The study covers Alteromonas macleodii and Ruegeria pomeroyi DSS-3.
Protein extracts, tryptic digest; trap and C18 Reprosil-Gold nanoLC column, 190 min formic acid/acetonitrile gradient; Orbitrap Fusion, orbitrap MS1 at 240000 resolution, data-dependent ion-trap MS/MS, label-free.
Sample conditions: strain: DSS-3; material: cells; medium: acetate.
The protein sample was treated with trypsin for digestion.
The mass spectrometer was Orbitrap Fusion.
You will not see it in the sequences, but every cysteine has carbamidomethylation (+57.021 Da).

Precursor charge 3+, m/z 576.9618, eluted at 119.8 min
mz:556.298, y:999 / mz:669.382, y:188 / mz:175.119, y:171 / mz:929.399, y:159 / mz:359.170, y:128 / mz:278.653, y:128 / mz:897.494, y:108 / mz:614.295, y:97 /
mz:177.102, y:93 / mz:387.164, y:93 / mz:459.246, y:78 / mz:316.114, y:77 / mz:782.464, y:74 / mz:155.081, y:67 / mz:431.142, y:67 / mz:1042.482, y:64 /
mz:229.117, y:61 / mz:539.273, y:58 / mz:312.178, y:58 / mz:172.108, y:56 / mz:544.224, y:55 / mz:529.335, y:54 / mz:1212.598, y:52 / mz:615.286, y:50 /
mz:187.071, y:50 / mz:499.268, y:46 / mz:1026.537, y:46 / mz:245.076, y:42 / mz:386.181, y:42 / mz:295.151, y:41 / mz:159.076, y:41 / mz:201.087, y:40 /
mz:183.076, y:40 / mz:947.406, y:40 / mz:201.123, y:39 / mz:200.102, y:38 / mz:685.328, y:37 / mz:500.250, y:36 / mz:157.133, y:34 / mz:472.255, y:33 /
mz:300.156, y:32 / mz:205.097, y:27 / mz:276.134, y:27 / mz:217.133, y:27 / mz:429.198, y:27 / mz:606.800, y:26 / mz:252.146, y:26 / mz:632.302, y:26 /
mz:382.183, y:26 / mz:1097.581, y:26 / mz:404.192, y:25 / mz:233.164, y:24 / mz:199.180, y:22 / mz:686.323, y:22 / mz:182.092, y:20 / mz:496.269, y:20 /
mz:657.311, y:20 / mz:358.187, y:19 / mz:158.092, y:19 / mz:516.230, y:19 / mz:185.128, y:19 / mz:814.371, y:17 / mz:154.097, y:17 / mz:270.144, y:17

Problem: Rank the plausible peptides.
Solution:
- QAGFIDAEDLLPFHR	almost certain

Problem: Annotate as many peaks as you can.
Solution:
158.092,y1-NH3
159.076,internal DA-CO
172.108,a2
175.119,y1
177.102,internal GF-CO
182.092,b2-H2O
183.076,b2-NH3
187.071,internal DA
200.102,b2
201.087,internal AE
201.123,internal ID-CO
205.097,internal GF
229.117,internal ID
245.076,internal ED
276.134,internal AGF
278.653,y4(2+)
295.151,y2-NH3
300.156,internal IDA
312.178,y2
316.114,internal DAE
382.183,internal PFH
386.181,b4-H2O
387.164,b4-NH3
404.192,b4
429.198,internal IDAE
431.142,internal DAED
459.246,y3
499.268,b5-H2O
500.250,b5-NH3
539.273,y4-NH3
556.298,y4
606.800,y10(2+)
614.295,b6-H2O
632.302,b6
669.382,y5
685.328,b7-H2O
782.464,y6
814.371,b8-H2O
897.494,y7
929.399,b9-H2O
947.406,b9
1026.537,y8
1042.482,b10-H2O
1097.581,y9
1212.598,y10

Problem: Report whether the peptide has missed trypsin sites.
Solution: No site was missed.